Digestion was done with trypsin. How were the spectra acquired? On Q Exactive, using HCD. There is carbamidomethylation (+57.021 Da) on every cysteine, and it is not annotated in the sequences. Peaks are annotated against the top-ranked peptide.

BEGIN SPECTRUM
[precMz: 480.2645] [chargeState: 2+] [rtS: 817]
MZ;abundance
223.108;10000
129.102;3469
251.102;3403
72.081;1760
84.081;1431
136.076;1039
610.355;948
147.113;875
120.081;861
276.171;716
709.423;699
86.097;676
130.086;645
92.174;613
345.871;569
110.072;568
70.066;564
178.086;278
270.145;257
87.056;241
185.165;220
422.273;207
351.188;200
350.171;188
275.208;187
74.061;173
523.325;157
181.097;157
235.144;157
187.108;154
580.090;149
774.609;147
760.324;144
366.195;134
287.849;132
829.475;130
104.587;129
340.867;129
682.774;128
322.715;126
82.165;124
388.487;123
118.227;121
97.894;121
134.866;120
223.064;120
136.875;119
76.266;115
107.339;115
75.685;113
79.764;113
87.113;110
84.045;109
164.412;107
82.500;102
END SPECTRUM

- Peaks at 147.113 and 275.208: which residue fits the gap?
  That is a gap of 128.095, so it matches lysine (K) (residue mass 128.095).

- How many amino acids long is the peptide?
  The peptide has 8 residues.

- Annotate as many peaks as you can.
  y1	147.113
y2	275.208
y3	422.273
y4	523.325
y5	610.355
y6	709.423
b2	251.102
b3	350.171
y1-H2O	129.102
y1-NH3	130.086
a2	223.108
int(VS)	187.108
int(FK)	276.171
V immonium	72.081
T immonium	74.061
K-NH3 immonium	84.081
F immonium	120.081
Y immonium	136.076

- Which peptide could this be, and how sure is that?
  - SYVSTFKK (prob. 0.99)

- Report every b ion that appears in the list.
  b2 and b3.

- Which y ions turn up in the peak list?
  y1, y2, y3, y4, y5 and y6.

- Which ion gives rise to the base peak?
  m/z 223.108 is a2: the first 2 residues (SY), charge 1+, minus CO.

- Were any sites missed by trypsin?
  1 (after K7).